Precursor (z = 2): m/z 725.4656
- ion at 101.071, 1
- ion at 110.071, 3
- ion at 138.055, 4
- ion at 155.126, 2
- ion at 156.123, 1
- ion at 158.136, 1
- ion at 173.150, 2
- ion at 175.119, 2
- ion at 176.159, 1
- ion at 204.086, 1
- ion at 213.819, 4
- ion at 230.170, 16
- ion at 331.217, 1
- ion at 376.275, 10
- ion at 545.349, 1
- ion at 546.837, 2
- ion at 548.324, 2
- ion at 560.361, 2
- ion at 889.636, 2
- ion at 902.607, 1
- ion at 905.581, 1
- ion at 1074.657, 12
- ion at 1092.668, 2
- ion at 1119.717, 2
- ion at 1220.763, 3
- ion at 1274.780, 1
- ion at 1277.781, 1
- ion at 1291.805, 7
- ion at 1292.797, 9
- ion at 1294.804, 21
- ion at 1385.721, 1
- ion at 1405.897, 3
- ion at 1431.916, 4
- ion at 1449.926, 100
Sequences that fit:
1. [TMT6plex]-TTLK[TMT6plex]GDK[TMT6plex]	0.90
Calculated mass: 1448.9171 Da
Cleavages seen: 4 of 6
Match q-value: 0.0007
Precursor neutral mass: 1448.917 Da
Residues whose order the peaks leave open: T2-L3, G5-D6
Peak assignments: tag ion at 230.170; b1 at 331.217; y1 at 376.275; b3 at 545.349; y3 at 548.324; y6^2 at 560.361; b4 at 902.607; y4 at 905.581; b6 at 1074.657; y6 at 1119.717; precursor at 1449.926

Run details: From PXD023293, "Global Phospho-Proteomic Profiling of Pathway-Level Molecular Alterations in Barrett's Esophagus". Species sampled: Homo sapiens. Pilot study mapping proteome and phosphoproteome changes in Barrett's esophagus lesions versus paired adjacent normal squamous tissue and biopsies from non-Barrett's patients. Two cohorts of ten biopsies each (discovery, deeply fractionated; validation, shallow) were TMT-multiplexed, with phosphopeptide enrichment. Digestion: trypsin. Instrument for these spectra: Q Exactive HF-X. Fragments with a clear isotope pattern were recalculated as singly charged ions.